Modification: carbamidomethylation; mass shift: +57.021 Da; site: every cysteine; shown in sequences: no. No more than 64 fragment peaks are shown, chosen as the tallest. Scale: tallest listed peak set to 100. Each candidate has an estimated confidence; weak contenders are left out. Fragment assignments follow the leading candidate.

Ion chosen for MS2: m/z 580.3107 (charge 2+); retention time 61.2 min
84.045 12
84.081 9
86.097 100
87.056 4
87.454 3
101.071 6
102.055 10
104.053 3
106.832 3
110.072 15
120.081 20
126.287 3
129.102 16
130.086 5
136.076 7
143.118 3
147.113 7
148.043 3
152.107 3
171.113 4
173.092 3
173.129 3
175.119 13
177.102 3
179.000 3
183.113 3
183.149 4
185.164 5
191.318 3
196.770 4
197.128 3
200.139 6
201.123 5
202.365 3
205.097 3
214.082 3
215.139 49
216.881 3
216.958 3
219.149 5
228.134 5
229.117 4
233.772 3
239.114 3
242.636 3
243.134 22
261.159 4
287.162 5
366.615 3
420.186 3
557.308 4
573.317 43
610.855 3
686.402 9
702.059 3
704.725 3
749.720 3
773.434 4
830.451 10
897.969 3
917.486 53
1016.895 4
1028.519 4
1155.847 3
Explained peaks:
- 86.097: Imm-L/I
- 917.486: y9
- 215.139: a2
- 573.317: y5
- 243.134: b2
- 175.119: y1
- 84.045: Imm-E-H2O
- 830.451: y8
- 102.055: Imm-E
- 686.402: y6
- 287.162: y5++
- 201.123: internal-SL
- 773.434: y7
- 171.113: internal-AV
- 1028.519: y10-H2O
- 104.053: Imm-M
- 143.118: internal-AV-CO
- 183.113: internal-SL-H2O
- 173.129: internal-SL-CO
Putative peptide: LESGSLPMAVR (confident)
Mods: none; Mass error: +0.1 ppm; Backbone bonds with an ion: 6 of 10; Protein's organism: Dicentrarchus labrax; Precursor neutral mass: 1158.607 Da

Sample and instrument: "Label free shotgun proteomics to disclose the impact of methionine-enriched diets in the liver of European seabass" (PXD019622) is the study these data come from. Source organism: Dicentrarchus labrax. Conditions of this sample: material: liver; time: 85 days of feeding. Protease used: trypsin. MS instrument: Q Exactive.